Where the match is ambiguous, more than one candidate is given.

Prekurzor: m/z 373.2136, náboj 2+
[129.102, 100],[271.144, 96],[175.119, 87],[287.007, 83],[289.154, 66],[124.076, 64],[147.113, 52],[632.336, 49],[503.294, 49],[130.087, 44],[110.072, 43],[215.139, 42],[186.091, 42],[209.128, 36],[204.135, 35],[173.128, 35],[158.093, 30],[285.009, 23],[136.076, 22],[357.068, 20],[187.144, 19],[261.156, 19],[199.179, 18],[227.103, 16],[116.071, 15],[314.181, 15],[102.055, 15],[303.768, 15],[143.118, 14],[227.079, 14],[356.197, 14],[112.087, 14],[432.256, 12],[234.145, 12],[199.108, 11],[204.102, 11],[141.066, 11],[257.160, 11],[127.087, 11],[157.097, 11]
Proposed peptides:
1. IEATGVR, fairly confident, 95%
Formula: C31H56N10O11
Calculated mass: 744.4130 Da
Mass error: -0.5 ppm
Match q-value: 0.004
Assigned peaks:
mz,ion
175.12,y1+
632.34,y6+
503.29,y5+
215.14,a2+
158.09,y1-NH3+
314.18,y3-NH3+
102.06,E immonium
112.09,R-NH3 immonium
432.26,y4+
257.16,y2-NH3+

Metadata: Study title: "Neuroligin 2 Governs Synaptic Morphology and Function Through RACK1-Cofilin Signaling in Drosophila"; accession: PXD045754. The sample under study is from Drosophila melanogaster. Conditions of this sample: extract: affinity pull-down. The digestion used trypsin. The mass spectrometer used was Q Exactive, with HCD as the fragmentation method.